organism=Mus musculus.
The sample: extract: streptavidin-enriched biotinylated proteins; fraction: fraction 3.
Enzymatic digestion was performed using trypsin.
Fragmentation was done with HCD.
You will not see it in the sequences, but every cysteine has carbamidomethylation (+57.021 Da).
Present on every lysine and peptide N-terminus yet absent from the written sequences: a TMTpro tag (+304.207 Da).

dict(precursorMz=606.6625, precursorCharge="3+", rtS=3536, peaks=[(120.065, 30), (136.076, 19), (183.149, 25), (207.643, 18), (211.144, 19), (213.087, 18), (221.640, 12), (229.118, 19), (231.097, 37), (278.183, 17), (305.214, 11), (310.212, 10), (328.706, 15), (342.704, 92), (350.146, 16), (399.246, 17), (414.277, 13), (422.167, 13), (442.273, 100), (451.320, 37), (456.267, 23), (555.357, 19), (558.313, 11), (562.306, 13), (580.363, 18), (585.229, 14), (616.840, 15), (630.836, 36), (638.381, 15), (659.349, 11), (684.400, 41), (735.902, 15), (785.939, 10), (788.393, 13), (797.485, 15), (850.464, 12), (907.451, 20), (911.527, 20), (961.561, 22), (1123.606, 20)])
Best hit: HLEINPDHPIVET
Match probability: 0.99
PTMs: only the fixed ones; Calculated monoisotopic mass: 1816.9644 Da; Precursor error: +0.7 ppm; Intensity explained: 75%; From protein: Heat shock protein HSP 90-beta (Hsp90ab1, P11499); Location: 625-637
Assigned peaks: 442.27: b1 | 342.70: b3 2+ | 684.40: b3 | 231.10: y2-H2O | 630.84: b8 2+ | 120.07: y1 | 183.15: int. PI-CO | 456.27: b5 2+ | 911.53: b5 | 1123.61: b7 | 907.45: y8 | 229.12: int. VE | 211.14: int. PI | 555.36: b2 | 213.09: int. PD | 399.25: b4 2+ | 278.18: b2 2+ | 350.15: int. PDH | 735.90: b10 2+ | 797.49: b4 | 562.31: b7 2+ | 414.28: a1 | 221.64: b1 2+ | 558.31: y5 | 305.21: whole tag | 659.35: int. PDHPIV | 310.21: int. PIV